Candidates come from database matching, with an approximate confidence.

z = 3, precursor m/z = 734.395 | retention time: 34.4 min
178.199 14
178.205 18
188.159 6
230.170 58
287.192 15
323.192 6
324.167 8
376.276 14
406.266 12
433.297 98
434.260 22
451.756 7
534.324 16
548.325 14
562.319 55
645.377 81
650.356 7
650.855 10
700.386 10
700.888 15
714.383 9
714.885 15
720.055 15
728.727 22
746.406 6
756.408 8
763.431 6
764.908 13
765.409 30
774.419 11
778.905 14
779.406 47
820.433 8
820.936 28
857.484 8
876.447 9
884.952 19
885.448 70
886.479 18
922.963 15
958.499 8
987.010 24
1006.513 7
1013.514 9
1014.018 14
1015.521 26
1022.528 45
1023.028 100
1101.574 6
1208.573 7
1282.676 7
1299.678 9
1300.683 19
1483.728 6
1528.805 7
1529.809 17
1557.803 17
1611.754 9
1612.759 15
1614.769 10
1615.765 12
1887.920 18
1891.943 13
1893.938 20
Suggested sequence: (tmt)-GFQPSRPTAQQEPDGK(tmt)
Certainty: 0.99
Modified residues: a TMT 6/10/11-plex tag on the N-terminus and a TMT 6/10/11-plex tag on K16 | Elemental formula: C90[13C]8H155N25[15N]2O30 | Theoretical neutral mass: 2200.1642 Da | Intensity explained: 47% | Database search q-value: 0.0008 | Protein match: Coatomer subunit beta' (Copb2, O55029) | Residues whose order the peaks leave open: P4-S5, P7-T8, A9-Q10
Ion assignments: 230.170 (cleaved tag), 287.192 (b1), 323.192 (y4(2+)), 376.276 (y1), 406.266 (a2), 433.297 (y2), 434.260 (b2), 451.756 (b6(2+)), 534.324 (a3), 548.325 (y3), 562.319 (b3), 645.377 (y4), 650.356 (b10(2+)), 650.855 (b10(2+) isotope), 714.383 (b11(2+)), 728.727 (parent-NH3(3+)), 746.406 (b5), 756.408 (y5-H2O), 774.419 (y5), 778.905 (b12(2+)), 820.433 (y13(2+)), 884.952 (b14(2+)), 885.448 (y6-NH3), 1013.514 (y7-NH3), 1101.574 (y8), 1282.676 (b10-NH3)

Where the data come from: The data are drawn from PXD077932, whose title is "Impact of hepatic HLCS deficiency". The sample derives from Mus musculus. Digest: trypsin. Acquired on Orbitrap Fusion Lumos with HCD.